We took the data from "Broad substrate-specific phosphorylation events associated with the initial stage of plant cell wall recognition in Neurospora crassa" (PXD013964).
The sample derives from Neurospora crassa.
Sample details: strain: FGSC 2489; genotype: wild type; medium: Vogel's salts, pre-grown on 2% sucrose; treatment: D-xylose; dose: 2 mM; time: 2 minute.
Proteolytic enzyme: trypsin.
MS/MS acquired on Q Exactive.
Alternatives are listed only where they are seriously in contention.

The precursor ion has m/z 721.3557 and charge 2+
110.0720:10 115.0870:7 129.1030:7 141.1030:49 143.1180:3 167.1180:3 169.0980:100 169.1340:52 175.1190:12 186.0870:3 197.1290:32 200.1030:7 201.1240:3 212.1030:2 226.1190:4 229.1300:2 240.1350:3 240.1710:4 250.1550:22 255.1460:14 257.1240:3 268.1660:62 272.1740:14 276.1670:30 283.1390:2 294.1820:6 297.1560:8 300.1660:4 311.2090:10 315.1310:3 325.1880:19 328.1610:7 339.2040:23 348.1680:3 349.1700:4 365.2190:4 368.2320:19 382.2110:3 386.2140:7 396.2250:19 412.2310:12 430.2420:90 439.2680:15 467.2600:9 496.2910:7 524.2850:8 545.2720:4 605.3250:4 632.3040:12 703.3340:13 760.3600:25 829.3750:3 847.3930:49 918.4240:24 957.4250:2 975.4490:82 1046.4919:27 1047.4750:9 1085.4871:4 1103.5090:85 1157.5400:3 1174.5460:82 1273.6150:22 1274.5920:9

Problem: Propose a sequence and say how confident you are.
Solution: APVAGAGASGASDGTPR (99%)

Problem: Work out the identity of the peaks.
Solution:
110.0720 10 unassigned
115.0870 7 unassigned
129.1030 7 unassigned
141.1030 49 a2
143.1180 3 unassigned
167.1180 3 unassigned
169.0980 100 b2
169.1340 52 int PV-CO
175.1190 12 y1
186.0870 3 int GAG
197.1290 32 int PV
200.1030 7 int AGA
201.1240 3 unassigned
212.1030 2 unassigned
226.1190 4 unassigned
229.1300 2 unassigned
240.1350 3 unassigned
240.1710 4 a3
250.1550 22 b3-H2O
255.1460 14 y2-NH3
257.1240 3 int AGAG
268.1660 62 b3
272.1740 14 y2
276.1670 30 unassigned
283.1390 2 unassigned
294.1820 6 unassigned
297.1560 8 unassigned
300.1660 4 unassigned
311.2090 10 a4
315.1310 3 unassigned
325.1880 19 int PVAG
328.1610 7 unassigned
339.2040 23 b4
348.1680 3 unassigned
349.1700 4 unassigned
365.2190 4 unassigned
368.2320 19 a5
382.2110 3 unassigned
386.2140 7 unassigned
396.2250 19 b5
412.2310 12 y4-H2O
430.2420 90 y4
439.2680 15 a6
467.2600 9 b6
496.2910 7 a7
524.2850 8 b7
545.2720 4 y5
605.3250 4 unassigned
632.3040 12 y6
703.3340 13 y7
760.3600 25 y8
829.3750 3 y9-H2O
847.3930 49 y9
918.4240 24 y10
957.4250 2 unassigned
975.4490 82 y11
1046.4919 27 y12
1047.4750 9 unassigned
1085.4871 4 y13-H2O
1103.5090 85 y13
1157.5400 3 unassigned
1174.5460 82 y14
1273.6150 22 y15
1274.5920 9 unassigned

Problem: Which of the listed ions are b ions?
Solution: b2, b3, b4, b5, b6 and b7.

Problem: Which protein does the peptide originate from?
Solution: 26S proteasome regulatory subunit RPN2 (rpn-2, Q7S0G3), residues 1060 to 1076.

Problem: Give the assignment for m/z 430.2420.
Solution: At m/z 430.2420 the ion is y4, which denotes the last 4 residues (GTPR), charge 1+.

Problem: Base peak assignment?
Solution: The ion b2 accounts for m/z 169.0980: the first 2 residues (AP), charge 1+.